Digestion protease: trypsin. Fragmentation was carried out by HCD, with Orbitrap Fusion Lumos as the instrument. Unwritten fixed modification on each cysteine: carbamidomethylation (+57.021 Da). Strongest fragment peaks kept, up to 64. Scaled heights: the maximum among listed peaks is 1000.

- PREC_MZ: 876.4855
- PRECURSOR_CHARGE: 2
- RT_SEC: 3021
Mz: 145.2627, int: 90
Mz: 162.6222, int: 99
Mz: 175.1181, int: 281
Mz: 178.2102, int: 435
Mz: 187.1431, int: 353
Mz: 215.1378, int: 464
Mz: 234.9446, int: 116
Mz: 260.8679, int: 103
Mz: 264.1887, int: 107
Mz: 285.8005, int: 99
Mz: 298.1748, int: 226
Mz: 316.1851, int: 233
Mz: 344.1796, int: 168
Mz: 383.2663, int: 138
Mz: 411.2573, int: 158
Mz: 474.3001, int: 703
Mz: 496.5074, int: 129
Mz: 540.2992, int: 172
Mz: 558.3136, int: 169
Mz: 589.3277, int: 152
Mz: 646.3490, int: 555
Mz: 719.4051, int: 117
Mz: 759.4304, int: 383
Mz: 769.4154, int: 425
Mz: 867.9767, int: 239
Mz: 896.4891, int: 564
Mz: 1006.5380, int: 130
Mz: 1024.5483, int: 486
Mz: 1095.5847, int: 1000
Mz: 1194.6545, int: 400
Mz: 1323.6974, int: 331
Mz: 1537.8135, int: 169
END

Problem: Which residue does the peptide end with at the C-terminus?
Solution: R = arginine.

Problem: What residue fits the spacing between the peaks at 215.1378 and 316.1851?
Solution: Delta = 101.0473; match: threonine (T) (residue mass 101.0477).

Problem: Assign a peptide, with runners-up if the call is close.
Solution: TLTLEVAQHLGDSLVR
Assignment confidence: 99%

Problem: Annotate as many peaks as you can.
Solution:
y1 +R	175.1181
y4 +SLV	474.3001
y5 +D	589.3277
y6 +G	646.3490
y7 +L	759.4304
y8 +H	896.4891
y9 +Q	1024.5483
y10 +A	1095.5847
y11 +V	1194.6545
y12 +E	1323.6974
y14 +TL	1537.8135
y14++	769.4154
b2 +TL	215.1378
b3 +T	316.1851
b5 +LE	558.3136
y9-H2O	1006.5380
b3-H2O	298.1748
b4-H2O	411.2573
b5-H2O	540.2992
a2	187.1431
parent-NH3++	867.9767
internal-TLE	344.1796

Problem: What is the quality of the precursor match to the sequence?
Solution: Error in ppm: -0.7 (calculated m/z 876.4862).